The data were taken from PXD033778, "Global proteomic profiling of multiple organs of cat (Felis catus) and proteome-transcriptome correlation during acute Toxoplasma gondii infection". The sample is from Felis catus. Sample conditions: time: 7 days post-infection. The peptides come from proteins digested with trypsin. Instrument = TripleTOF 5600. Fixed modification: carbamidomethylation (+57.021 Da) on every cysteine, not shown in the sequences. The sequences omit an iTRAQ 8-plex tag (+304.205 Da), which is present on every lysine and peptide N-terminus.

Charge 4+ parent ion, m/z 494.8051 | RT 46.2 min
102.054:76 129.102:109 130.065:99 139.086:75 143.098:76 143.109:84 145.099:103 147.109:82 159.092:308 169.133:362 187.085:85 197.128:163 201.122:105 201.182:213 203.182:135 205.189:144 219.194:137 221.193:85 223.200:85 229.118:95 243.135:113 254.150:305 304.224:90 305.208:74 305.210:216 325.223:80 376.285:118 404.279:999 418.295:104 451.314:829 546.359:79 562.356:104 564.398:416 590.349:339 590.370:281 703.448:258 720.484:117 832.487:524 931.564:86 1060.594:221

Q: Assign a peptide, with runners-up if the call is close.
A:
* VWLEVEPVGVLK (prob. 99%)

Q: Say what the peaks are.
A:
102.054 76 Imm-E
129.102 109 n/a
130.065 99 n/a
139.086 75 n/a
143.098 76 n/a
143.109 84 n/a
145.099 103 n/a
147.109 82 n/a
159.092 308 Imm-W
169.133 362 internal PV-CO
187.085 85 n/a
197.128 163 internal PV
201.122 105 internal EV-CO
201.182 213 n/a
203.182 135 n/a
205.189 144 n/a
219.194 137 n/a
221.193 85 n/a
223.200 85 n/a
229.118 95 internal EV
243.135 113 internal LE
254.150 305 internal PVG
304.224 90 n/a
305.208 74 n/a
305.210 216 intact tag
325.223 80 n/a
376.285 118 a1
404.279 999 b1
418.295 104 n/a
451.314 829 y1
546.359 79 n/a
562.356 104 a2
564.398 416 y2
590.349 339 n/a
590.370 281 b2
703.448 258 b3
720.484 117 y4
832.487 524 b4
931.564 86 b5
1060.594 221 b6

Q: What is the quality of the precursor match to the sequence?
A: The calculated m/z is 494.8065, so the error is -2.8 ppm.

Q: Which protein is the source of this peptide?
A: Melanoma cell adhesion molecule (MCAM, A0ABI7YS27), residues 430 to 441.

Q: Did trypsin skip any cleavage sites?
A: There are none.

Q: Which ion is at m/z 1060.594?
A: The peak at m/z 1060.594 is assigned to b6, which represents the first 6 residues (VWLEVE), charge 1+.